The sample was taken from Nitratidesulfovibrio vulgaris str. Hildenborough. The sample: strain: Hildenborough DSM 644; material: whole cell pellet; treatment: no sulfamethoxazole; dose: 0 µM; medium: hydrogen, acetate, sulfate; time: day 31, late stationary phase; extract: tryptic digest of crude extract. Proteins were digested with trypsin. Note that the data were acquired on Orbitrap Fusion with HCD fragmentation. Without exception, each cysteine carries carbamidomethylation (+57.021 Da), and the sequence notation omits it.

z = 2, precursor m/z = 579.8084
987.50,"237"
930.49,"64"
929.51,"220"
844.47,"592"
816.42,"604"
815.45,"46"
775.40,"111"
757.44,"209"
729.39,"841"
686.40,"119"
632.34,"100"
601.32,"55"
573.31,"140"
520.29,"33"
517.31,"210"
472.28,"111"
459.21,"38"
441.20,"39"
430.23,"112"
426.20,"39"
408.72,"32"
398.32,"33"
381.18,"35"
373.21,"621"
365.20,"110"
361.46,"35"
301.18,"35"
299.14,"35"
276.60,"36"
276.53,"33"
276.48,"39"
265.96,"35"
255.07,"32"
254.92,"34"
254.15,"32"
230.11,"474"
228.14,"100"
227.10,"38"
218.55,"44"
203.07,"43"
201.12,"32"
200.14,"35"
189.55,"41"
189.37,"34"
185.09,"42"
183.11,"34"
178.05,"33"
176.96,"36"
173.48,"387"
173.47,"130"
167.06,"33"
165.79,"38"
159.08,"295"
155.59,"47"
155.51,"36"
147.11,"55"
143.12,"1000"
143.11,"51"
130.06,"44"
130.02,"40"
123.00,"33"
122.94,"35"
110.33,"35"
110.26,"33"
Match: TGALSPDLTQR (almost certain)
Modifications: none
Molecular formula: C48H83N15O18
Monoisotopic mass: 1157.6041 Da
Mass error: -1.6 ppm
Matched intensity: 36%
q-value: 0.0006
Observed mass: 1157.602 Da
Residues whose order the peaks leave open: T1-G2, L8-R11
Peak assignments:
517.31 y4
632.34 y5 +D
729.39 y6 +P
365.20 y6^2+
816.42 y7 +S
408.72 y7^2+
929.51 y8 +L
159.08 b2 +TG
230.11 b3 +A
430.23 b5 +LS
520.29 y10-18^2+
Looks chimeric with: SDISALNQGVR (2+, m/z 580.31): b2 203.07, y5 573.31, y6 686.40, y7 757.44, y8 844.47